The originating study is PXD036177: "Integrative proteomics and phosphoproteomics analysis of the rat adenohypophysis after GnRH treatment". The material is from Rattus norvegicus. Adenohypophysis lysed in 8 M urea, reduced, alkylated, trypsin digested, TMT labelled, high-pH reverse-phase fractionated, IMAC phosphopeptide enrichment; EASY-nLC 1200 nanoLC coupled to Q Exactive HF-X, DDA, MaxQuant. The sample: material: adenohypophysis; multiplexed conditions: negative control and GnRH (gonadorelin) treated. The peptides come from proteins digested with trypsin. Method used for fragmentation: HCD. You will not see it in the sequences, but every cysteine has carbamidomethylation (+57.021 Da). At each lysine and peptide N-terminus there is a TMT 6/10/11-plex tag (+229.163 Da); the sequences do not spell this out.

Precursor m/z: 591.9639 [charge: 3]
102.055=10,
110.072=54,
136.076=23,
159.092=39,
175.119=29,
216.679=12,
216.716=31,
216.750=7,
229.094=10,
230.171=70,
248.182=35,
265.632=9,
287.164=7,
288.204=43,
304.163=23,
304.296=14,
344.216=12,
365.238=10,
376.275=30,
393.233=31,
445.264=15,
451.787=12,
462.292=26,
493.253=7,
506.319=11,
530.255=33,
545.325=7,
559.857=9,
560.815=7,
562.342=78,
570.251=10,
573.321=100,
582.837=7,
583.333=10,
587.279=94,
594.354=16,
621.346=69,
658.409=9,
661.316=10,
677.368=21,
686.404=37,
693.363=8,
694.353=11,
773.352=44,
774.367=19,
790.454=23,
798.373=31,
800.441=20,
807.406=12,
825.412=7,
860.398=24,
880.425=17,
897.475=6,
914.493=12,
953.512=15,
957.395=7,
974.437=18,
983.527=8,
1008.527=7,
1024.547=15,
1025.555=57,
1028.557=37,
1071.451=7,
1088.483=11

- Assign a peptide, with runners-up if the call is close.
  NTQINNSWGPEER
Probability correct: 0.99
Could also be: nothing close

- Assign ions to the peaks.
  * 102.055 = immonium E
* 159.092 = immonium W
* 175.119 = y1
* 230.171 = tag ion
* 265.632 = y4++
* 304.163 = y2
* 344.216 = b1
* 445.264 = b2
* 530.255 = y4
* 545.325 = a3
* 570.251 = y5-NH3
* 573.321 = b3
* 587.279 = y5
* 658.409 = a4
* 686.404 = b4
* 773.352 = y6
* 800.441 = b5
* 860.398 = y7
* 897.475 = b6-NH3
* 914.493 = b6
* 957.395 = y8-NH3
* 974.437 = y8
* 983.527 = b7-H2O
* 1071.451 = y9-NH3
* 1088.483 = y9

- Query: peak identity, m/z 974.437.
  m/z 974.437 is labelled y8, which refers to the last 8 residues (NSWGPEER), charge 1+.

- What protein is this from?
  Galectin-5 (Lgals5, P47967), residues 70 to 82 (shared; other genes: 1).

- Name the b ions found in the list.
  b1, b2, b3, b4, b5 and b6.

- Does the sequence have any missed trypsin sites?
  None.